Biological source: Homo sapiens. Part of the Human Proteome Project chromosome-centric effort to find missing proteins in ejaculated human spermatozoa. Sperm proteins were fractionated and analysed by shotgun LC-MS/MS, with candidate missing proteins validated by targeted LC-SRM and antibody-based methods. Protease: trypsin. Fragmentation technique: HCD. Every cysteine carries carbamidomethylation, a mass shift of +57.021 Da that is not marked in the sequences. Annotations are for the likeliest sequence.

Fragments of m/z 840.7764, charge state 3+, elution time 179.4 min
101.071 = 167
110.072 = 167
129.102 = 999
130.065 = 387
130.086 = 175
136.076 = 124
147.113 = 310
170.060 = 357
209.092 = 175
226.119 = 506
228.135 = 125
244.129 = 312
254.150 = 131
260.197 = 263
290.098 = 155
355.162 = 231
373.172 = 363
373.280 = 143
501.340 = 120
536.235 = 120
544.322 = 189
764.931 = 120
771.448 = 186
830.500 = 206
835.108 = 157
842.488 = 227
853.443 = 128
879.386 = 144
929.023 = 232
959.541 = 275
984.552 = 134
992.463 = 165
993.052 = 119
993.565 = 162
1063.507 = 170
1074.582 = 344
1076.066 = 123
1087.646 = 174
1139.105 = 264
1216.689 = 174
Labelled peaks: y1 +K at 147.113; y2 +L at 260.197; y3 +L at 373.280; y4 +Q at 501.340; y7 +SEI at 830.500; y8 +E at 959.541; y9 +K at 1087.646; y9++ at 544.322; y10 +E at 1216.689; y13++ +ALQ at 764.931; y16++ +SQI at 929.023; y17++ +Q at 993.052; y18++ +Y at 1074.582; y19++ +E at 1139.105; b2 +DK at 244.129; b3 +E at 373.172; b4 +Y at 536.235; b7 +QSQ at 879.386; b8 +I at 992.463; b9 +A at 1063.507; y1-H2O at 129.102; y1-NH3 at 130.086; b2-H2O at 226.119; b3-H2O at 355.162; precursor-NH3+++ at 835.108; imm. Q at 101.071; imm. Y at 136.076
Best hit: DKEYQSQIALQEKESEIQLLK
Estimated confidence: very strong, 99%
Elemental formula: C110H182N28O39
Precursor mass error: -1.8 ppm
Backbone bonds with an ion: 15 of 20
Source protein: Testis-specific gene 10 protein (TSGA10, Q9BZW7)
Location: 576-596
Protein's organism: Homo sapiens
Order taken from the database: D1-K2, S6-Q7, L10-Q11, S15-I17